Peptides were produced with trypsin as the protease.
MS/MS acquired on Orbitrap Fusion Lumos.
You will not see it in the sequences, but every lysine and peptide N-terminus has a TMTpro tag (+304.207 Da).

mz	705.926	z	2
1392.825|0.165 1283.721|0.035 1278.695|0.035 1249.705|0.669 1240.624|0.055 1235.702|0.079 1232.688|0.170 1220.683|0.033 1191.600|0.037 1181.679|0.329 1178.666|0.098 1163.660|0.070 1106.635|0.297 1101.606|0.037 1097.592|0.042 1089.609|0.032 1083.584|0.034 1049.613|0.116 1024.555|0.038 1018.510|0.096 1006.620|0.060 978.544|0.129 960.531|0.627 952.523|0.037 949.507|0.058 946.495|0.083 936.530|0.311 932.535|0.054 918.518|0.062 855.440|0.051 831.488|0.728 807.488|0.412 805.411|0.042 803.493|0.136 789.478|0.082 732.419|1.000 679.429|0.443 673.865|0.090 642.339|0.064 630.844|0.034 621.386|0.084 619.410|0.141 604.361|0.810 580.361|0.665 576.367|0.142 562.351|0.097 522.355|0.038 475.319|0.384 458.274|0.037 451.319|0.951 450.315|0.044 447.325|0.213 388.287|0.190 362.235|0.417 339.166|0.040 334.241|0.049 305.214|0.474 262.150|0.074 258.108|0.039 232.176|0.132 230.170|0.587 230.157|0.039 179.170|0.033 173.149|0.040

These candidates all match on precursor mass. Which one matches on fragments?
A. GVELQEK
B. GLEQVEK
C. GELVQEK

Pick B, GLEQVEK. Series b and y, matched ions: 6 for A, 12 for B and 8 for C.

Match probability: 0.99
Explained peaks:
b4+ 732.419
y1+ 451.319
b3+ 604.361
b5+ 831.488
y2+ 580.361
b6+ 960.531
intact tag 305.214
y3+ 679.429
b1+ 362.235
y4+ 807.488
b2+ 475.319
y5+ 936.530
a2+ 447.325
a3+ 576.367
a5+ 803.493
y6+ 1049.613
y2-H2O+ 562.351
y4-H2O+ 789.478
y5-H2O+ 918.518
a6+ 932.535
a1+ 334.241
int(EQ) 258.108